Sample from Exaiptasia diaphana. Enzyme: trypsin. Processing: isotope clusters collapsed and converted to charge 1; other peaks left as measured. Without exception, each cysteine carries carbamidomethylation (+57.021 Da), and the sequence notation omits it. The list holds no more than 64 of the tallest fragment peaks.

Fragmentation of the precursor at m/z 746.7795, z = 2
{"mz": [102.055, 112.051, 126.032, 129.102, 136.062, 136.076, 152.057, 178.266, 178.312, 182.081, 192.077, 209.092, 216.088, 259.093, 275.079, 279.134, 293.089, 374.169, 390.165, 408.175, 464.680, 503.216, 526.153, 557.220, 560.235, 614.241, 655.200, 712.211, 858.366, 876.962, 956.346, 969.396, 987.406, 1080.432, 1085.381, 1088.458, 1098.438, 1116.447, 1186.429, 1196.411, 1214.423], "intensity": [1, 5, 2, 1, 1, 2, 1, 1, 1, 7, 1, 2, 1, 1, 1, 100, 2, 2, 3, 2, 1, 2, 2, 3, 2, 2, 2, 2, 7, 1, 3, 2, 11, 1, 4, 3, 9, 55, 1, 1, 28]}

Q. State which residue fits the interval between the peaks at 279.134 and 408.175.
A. With a residue mass of 129.043, glutamate (E) matches the gap of 129.041.

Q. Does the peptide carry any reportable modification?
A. Yes, list phosphorylation on S2.

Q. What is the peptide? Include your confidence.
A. KS[Phospho]DDEGPFEEPY (prob. 99%)

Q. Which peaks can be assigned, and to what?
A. 102.055 immonium E, 136.076 immonium Y, 182.081 y1, 259.093 EE internal, 279.134 y2, 374.169 PFE internal, 390.165 y3-H2O, 408.175 y3, 503.216 PFEE internal, 526.153 b4, 557.220 b5-H3PO4, 614.241 b6-H3PO4, 655.200 b5, 712.211 b6, 858.366 b8-H3PO4, 956.346 b8, 987.406 b9-H3PO4, 1085.381 b9, 1116.447 b10-H3PO4, 1186.429 a10, 1196.411 b10-H2O, 1214.423 b10

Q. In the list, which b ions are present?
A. b4, b5, b6, b8, b9 and b10.